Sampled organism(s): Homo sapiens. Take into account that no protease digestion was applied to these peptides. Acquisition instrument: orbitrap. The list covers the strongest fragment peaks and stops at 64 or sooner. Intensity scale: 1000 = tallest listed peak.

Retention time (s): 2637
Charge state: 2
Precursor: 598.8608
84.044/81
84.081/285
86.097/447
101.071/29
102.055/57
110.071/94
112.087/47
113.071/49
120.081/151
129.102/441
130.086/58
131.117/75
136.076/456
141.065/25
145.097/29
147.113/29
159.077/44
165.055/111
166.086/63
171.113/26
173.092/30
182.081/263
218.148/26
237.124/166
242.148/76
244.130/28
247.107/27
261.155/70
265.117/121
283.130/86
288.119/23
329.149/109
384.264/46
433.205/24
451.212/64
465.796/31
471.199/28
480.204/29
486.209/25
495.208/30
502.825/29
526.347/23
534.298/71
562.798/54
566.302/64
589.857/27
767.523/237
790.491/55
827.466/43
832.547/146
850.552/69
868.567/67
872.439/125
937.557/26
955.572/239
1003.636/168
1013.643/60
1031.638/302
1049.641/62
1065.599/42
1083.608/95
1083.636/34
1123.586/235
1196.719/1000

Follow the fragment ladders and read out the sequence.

The precursor, m/z 598.8608 with charge state 2+, has neutral mass 1195.707 Da.

y series | from C-terminus | start H2O + H+ (19.018):
y1 166.086: +147.068 = F
y2 329.149: +163.063 = Y
y(n) 827.466: +498.317 = an unresolved gap
y(n) 955.572: +128.106 = K
y(n) 1083.636: +128.064 = Q
How far from the last y ion to MH+? 113.08 = L/I

Starting from a proton (1.007), the b series reads from the N-terminus:
b2 242.148: +241.141 = a gap consistent with L/I + Q
b4 526.347: +284.199 = a gap consistent with K + R
b6 767.523: +241.176 = a gap consistent with K + L/I
b7 868.567: +101.044 = T
b8 1031.638: +163.071 = Y
From the last b ion up to MH+ less water: 147.07 = F

Between the cleavages of b 526.347 and y 827.466, by the precursor mass: 156.09 = R

Partial sequence: LQKR[241.176 Da]TYF. L is written for L/I.

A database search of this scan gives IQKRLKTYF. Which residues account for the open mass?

LK weighs 241.179, for the gap of 241.176.
Its calculated mass is 1195.708 Da, and the precursor gives 1195.707.

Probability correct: 0.99
Peak identities:
ion	m/z
y1+	166.086
y2+	329.149
y6+	827.466
y7+	955.572
y8+	1083.636
b2+	242.148
b4+	526.347
b6+	767.523
b6++	384.264
b7+	868.567
b8+	1031.638
y7-H2O+	937.557
b7-H2O+	850.552
b8-H2O+	1013.643
a8+	1003.636
precursor-H2O++	589.857
precursor+	1196.719
imm(Q-NH3)	84.044
imm(K-NH3)	84.081
imm(L/I)	86.097
imm(Q)	101.071
imm(R-NH3)	112.087
imm(F)	120.081
imm(Y)	136.076